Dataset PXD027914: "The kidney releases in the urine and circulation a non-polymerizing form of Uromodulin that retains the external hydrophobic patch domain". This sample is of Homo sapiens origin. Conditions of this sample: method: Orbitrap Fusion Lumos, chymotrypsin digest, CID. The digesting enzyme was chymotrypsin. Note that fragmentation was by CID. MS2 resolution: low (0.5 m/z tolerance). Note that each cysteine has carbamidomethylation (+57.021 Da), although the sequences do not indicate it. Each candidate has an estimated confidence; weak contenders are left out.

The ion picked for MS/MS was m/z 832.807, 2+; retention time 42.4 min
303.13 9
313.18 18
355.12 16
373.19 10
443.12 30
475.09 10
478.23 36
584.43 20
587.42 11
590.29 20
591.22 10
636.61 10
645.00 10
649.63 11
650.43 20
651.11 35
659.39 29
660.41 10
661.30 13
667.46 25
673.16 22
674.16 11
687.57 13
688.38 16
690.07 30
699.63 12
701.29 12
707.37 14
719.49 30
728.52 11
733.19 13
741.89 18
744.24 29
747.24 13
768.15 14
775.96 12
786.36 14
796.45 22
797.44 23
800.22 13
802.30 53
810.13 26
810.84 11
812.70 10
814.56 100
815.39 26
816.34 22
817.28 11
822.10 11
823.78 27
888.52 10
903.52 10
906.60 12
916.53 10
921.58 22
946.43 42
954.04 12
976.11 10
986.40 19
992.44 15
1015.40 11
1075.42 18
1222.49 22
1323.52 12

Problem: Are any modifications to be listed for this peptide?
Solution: Negative.

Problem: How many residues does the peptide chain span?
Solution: A total of 14 residues.

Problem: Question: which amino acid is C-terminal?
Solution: Tyrosine, written Y.

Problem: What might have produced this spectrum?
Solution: {"SNICDEDSATETCY": 0.99}

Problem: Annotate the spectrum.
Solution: [(443.12, "y3"), (673.16, "y5"), (744.24, "y6"), (946.43, "y8"), (1075.42, "y9"), (475.09, "b4"), (590.29, "b5"), (719.49, "b6"), (992.44, "b9"), (1222.49, "b11"), (1323.52, "b12"), (701.29, "b6-H2O"), (823.78, "precursor-H2O++"), (591.22, "b5 13C"), (674.16, "y5 13C")]

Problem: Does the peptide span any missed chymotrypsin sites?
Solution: Missed cleavages: none.

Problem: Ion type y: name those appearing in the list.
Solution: y3, y5, y6, y8 and y9.